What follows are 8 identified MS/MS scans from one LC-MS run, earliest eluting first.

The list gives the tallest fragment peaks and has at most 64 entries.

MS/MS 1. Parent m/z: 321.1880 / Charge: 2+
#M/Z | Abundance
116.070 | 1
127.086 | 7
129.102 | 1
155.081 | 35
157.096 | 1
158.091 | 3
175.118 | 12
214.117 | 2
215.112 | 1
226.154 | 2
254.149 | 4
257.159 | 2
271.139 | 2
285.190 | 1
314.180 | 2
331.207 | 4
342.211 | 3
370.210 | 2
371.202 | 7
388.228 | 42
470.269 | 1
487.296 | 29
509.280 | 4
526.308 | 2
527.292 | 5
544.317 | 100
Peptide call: PGVGGVR, probability 99%
Precursor error: -6.6 ppm | Intensity explained: 95% | Cleavages seen: 5 of 6 | Protein: Polymerase delta-interacting protein 3 (POLDIP3, Q9BY77)
Annotated peaks: a2 at 127.086, GV-CO internal at 129.102, b2 at 155.081, GV internal at 157.096, y1-NH3 at 158.091, y1 at 175.118, GVG internal at 214.117, a3 at 226.154, b3 at 254.149, y2-NH3 at 257.159, GVGG internal at 271.139, y3-NH3 at 314.180, y3 at 331.207, y4-NH3 at 371.202, y4 at 388.228, y5-NH3 at 470.269, y5 at 487.296, y6-NH3 at 527.292, y6 at 544.317

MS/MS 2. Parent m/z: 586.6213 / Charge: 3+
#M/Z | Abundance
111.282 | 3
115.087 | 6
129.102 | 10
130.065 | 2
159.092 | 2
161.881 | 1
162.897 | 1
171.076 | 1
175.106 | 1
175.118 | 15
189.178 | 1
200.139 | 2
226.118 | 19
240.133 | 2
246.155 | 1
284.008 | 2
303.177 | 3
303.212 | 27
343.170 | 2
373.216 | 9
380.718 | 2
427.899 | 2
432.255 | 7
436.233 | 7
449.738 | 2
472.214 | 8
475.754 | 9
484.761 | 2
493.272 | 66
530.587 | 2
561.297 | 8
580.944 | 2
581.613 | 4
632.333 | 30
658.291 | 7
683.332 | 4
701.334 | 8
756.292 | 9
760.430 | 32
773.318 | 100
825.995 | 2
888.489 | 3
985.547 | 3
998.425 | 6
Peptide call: RGEEWDPQKAEEKR, probability 99%
Precursor error: -4.1 ppm | Intensity explained: 83% | Cleavages seen: 11 of 13 | Protein: Sperm-associated antigen 7 (SPAG7, O75391)
Annotated peaks: imm W at 159.092, y1 at 175.118, KA internal at 200.139, PQ internal at 226.118, y2 at 303.212, b3 at 343.170, y6^2 at 380.718, y3 at 432.255, y7-NH3^2 at 436.233, b4 at 472.214, y8-NH3^2 at 484.761, y8^2 at 493.272, y4 at 561.297, parent-NH3^3 at 580.944, y5 at 632.333, b5 at 658.291, PQKAEE internal at 683.332, b6-NH3 at 756.292, y6 at 760.430, b6 at 773.318, y7 at 888.489, y8 at 985.547, b8 at 998.425

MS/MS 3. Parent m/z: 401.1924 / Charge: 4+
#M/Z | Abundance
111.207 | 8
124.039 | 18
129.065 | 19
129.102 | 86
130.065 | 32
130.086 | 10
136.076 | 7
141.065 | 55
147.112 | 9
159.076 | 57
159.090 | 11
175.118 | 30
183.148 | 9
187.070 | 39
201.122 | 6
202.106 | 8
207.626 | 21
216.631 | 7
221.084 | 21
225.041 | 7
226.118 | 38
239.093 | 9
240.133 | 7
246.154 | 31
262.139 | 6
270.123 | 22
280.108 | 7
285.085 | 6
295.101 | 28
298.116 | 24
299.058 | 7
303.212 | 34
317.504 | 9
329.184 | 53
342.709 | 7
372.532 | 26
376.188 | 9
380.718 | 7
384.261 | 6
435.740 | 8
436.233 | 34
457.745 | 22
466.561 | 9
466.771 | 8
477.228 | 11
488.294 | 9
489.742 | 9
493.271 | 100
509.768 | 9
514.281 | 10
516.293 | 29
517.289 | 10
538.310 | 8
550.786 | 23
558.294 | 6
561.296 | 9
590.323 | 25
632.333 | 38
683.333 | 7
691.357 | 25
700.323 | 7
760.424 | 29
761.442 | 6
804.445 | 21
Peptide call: GEEWDPQKAEEKR, probability 99%
Precursor error: -4.8 ppm | Intensity explained: 40% | Cleavages seen: 9 of 12 | Protein: Sperm-associated antigen 7 (SPAG7, O75391)
Annotated peaks: a2 at 159.076, imm W at 159.090, y1 at 175.118, b2 at 187.070, y3-H2O^2 at 207.626, y3^2 at 216.631, y2 at 303.212, y8^3 at 329.184, y6^2 at 380.718, y7-H2O^2 at 435.740, y7-NH3^2 at 436.233, y8^2 at 493.271, y9^2 at 550.786, y4 at 561.296, y5 at 632.333, PQKAEE internal at 683.333, y6 at 760.424

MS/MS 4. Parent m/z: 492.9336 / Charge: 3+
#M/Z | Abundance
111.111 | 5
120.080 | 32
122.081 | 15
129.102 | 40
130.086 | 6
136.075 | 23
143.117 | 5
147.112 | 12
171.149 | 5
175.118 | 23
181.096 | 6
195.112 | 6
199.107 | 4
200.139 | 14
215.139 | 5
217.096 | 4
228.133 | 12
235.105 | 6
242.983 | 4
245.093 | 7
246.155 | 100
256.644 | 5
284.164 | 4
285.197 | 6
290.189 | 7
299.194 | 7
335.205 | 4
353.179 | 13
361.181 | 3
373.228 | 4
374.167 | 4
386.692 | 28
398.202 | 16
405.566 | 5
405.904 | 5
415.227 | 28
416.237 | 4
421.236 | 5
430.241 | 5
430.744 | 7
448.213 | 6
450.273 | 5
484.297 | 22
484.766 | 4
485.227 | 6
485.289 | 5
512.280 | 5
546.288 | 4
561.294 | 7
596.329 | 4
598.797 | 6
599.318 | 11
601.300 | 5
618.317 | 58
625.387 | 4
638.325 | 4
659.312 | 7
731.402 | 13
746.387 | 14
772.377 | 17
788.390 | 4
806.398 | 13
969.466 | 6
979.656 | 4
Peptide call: FDARQKIGLSDAR, probability 99%
Precursor error: -3.7 ppm | Intensity explained: 44% | Cleavages seen: 8 of 12 | Protein: Polymerase delta-interacting protein 3 (POLDIP3, Q9BY77)
Annotated peaks: imm F at 120.080, y1 at 175.118, y3^2 at 181.096, a2 at 235.105, b2-H2O at 245.093, y2 at 246.155, y3 at 361.181, y11^3 at 405.566, y11^3 iso1 at 405.904, b7-H2O^2 at 421.236, b7^2 at 430.241, y4 at 448.213, ARQK internal at 484.297, y5 at 561.294, y6 at 618.317, y7 at 731.402, b6 at 746.387

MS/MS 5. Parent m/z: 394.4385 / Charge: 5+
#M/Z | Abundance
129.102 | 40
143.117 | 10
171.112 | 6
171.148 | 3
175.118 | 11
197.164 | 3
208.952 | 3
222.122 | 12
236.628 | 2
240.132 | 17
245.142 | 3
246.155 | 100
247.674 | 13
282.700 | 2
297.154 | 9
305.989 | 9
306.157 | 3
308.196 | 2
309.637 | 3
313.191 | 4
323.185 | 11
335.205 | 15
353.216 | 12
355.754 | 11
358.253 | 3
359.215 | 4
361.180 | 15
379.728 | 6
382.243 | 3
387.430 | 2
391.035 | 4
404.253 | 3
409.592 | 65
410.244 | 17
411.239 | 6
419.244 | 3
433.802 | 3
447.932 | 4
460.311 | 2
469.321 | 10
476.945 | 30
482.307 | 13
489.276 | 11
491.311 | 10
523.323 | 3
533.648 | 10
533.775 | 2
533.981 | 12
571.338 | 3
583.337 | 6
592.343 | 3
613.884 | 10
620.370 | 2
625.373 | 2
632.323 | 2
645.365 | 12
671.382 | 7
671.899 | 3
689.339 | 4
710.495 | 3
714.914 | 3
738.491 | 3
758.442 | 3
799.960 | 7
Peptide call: QKIGLSDARLKLGVKDAR, probability 99%
Precursor error: -4.0 ppm | Intensity explained: 66% | Cleavages seen: 11 of 17 | Protein: Polymerase delta-interacting protein 3 (POLDIP3, Q9BY77)
Annotated peaks: IG-CO internal at 143.117, IG internal at 171.112, y1 at 175.118, y4-NH3^2 at 236.628, b2-NH3 at 240.132, y4^2 at 245.142, y2 at 246.155, y6^2 at 323.185, b3-NH3 at 353.216, y3 at 361.180, y7^2 at 379.728, parent-NH3^5 at 391.035, y11^3 at 409.592, b4-NH3 at 410.244, y12^3 at 447.932, ARLK internal at 469.321, y13^3 at 476.945, y4 at 489.276, y9-H2O^2 at 491.311, b5-NH3 at 523.323, y15^3 at 533.648, y15^3 iso1 at 533.981, y16^3 at 571.338, y11^2 at 613.884, y6 at 645.365, y13^2 at 714.914, y7 at 758.442, y15^2 at 799.960

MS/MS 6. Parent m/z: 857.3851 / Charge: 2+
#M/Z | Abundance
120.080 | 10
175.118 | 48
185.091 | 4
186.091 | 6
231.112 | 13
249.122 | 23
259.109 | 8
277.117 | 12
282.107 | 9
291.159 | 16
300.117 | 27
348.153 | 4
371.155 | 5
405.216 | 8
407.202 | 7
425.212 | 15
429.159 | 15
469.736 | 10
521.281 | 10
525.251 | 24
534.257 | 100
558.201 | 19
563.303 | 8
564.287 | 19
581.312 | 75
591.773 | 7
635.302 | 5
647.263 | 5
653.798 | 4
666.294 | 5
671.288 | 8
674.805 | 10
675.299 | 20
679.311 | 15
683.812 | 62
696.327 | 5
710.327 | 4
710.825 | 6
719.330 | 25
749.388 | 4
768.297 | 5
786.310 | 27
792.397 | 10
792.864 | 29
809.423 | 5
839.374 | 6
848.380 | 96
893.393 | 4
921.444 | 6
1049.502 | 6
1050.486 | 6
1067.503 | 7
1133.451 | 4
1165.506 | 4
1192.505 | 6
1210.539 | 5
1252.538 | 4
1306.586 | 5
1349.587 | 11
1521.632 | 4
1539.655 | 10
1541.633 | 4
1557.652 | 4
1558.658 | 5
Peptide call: EFAPSDEELDSYRR, probability 99%
Precursor error: -5.0 ppm | Intensity explained: 83% | Cleavages seen: 9 of 13 | Protein: Sperm-associated antigen 7 (SPAG7, O75391)
Annotated peaks: imm F at 120.080, y1 at 175.118, PS internal at 185.091, a2 at 249.122, b2-H2O at 259.109, b2 at 277.117, PSD-H2O internal at 282.107, PSD internal at 300.117, b3 at 348.153, APSD internal at 371.155, SYR internal at 407.202, PSDE internal at 429.159, y7^2 at 469.736, y8-H2O^2 at 525.251, y8^2 at 534.257, PSDEE internal at 558.201, y4-H2O at 563.303, y4-NH3 at 564.287, y4 at 581.312, y9^2 at 591.773, b6 at 647.263, PSDEEL internal at 671.288, y11-H2O^2 at 674.805, y11-NH3^2 at 675.299, y5-NH3 at 679.311, y11^2 at 683.812, y12-H2O^2 at 710.327, y12-H2O^2 iso1 at 710.825, y12^2 at 719.330, y6-NH3 at 792.397, y13^2 at 792.864, y6 at 809.423, parent-H2O^2 at 848.380, y7-NH3 at 921.444, y8-H2O at 1049.502, y8-NH3 at 1050.486, y8 at 1067.503, b10 at 1133.451, y9-NH3 at 1165.506, y10-NH3 at 1252.538, y11-NH3 at 1349.587, b13-H2O at 1521.632, b13 at 1539.655

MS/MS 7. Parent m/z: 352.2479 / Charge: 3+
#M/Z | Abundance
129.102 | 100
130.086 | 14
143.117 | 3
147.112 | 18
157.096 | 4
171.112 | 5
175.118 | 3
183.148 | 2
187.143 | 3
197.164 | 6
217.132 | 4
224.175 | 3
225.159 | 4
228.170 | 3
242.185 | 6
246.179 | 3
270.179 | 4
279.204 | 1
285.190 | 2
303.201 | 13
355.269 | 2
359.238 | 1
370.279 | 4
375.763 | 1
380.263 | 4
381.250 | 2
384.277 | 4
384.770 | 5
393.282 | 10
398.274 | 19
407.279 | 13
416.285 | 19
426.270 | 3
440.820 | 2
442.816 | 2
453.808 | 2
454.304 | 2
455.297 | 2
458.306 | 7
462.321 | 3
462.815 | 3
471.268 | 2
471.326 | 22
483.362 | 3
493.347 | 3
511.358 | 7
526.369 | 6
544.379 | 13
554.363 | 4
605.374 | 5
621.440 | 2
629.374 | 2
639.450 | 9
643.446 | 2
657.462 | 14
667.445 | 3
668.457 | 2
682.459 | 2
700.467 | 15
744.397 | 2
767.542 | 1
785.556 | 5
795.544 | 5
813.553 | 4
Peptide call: LGVKVVKALK, probability 90%
Precursor error: -5.2 ppm | Intensity explained: 56% | Cleavages seen: 6 of 9
Annotated peaks: y1-H2O at 129.102, y1-NH3 at 130.086, a2 at 143.117, y1 at 147.112, b2 at 171.112, a3 at 242.185, b3 at 270.179, GVK internal at 285.190, a4 at 370.279, b4-H2O at 380.263, b4-NH3 at 381.250, y7-NH3^2 at 384.770, y7^2 at 393.282, b4 at 398.274, y8^2 at 442.816, y9-NH3^2 at 462.815, y9^2 at 471.326, y6 at 657.462, a8 at 767.542, y7 at 785.556, b8 at 795.544

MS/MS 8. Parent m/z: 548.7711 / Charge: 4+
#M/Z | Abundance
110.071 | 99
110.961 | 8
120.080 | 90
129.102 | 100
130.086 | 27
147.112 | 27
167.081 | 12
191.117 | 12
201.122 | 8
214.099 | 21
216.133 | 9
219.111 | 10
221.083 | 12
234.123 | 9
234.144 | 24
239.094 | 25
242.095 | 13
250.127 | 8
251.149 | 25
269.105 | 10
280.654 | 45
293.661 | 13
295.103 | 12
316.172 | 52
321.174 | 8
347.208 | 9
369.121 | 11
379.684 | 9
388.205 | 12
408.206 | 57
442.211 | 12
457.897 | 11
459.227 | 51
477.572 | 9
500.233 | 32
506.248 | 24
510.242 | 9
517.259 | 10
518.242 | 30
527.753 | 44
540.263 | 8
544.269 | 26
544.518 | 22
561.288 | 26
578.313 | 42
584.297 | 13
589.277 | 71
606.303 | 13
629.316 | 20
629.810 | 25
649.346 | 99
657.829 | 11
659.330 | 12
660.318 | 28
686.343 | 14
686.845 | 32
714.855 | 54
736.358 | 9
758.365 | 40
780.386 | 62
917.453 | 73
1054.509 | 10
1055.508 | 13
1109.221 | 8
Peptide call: QMKFAASGGFLHHMAGLSSSK, probability 99%
Precursor error: -5.2 ppm | Intensity explained: 84% | Cleavages seen: 16 of 20 | Protein: Polymerase delta-interacting protein 3 (POLDIP3, Q9BY77)
Annotated peaks: imm H at 110.071, imm F at 120.080, y1-H2O at 129.102, y1-NH3 at 130.086, y1 at 147.112, FA-CO internal at 191.117, LS internal at 201.122, y2-H2O at 216.133, FA internal at 219.111, y2 at 234.144, b2-H2O at 242.095, LH internal at 251.149, HM internal at 269.105, y6-H2O^2 at 280.654, y7-H2O^2 at 316.172, y3 at 321.174, KFA internal at 347.208, b3 at 388.205, y4 at 408.206, y13^3 at 457.897, y9^2 at 459.227, b4-H2O at 517.259, b4-NH3 at 518.242, y10^2 at 527.753, parent-H2O^4 at 544.269, parent-NH3^4 at 544.518, y6-NH3 at 561.288, y6 at 578.313, y11^2 at 584.297, b5-NH3 at 589.277, b5 at 606.303, b12-H2O^2 at 629.316, b12-NH3^2 at 629.810, y7 at 649.346, y12^2 at 657.829, b6-H2O at 659.330, b6-NH3 at 660.318, y13^2 at 686.343, y14^2 at 714.855, y15^2 at 758.365, y8 at 780.386, y9 at 917.453, y10 at 1054.509, y10 iso1 at 1055.508

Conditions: The biological source of the sample is Homo sapiens. Cleaved with trypsin. The peptide ions were fragmented by HCD.